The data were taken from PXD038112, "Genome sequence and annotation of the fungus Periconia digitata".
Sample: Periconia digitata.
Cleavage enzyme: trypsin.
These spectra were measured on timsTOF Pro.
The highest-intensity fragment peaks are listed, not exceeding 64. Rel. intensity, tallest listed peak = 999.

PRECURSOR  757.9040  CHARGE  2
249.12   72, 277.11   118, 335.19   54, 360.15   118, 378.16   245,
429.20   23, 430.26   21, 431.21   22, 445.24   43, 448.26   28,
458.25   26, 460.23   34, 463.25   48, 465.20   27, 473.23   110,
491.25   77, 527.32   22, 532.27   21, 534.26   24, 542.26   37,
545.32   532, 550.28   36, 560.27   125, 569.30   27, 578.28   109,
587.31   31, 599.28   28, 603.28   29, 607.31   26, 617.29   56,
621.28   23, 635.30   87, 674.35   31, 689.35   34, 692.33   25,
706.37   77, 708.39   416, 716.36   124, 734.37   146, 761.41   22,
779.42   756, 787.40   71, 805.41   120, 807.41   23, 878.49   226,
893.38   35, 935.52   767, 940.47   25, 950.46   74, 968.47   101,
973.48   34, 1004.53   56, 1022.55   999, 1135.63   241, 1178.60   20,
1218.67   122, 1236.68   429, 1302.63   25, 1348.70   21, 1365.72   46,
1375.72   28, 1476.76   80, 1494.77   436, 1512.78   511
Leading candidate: IVTDLGEDVLPESK - 0.60
Annotated peaks:
y4	460.23
y9	973.48
y12	1302.63
Looks chimeric with: FETLSGVAYPITSK, charge 2, m/z 756.90; its peaks: b3 378.16, b4 491.25, b6 635.30, b7 734.37, y7 779.42, b8 805.41, y8 878.49, y9 935.52, b9 968.47, y10 1022.55, y11 1135.63, b11 1178.60, y12 1236.68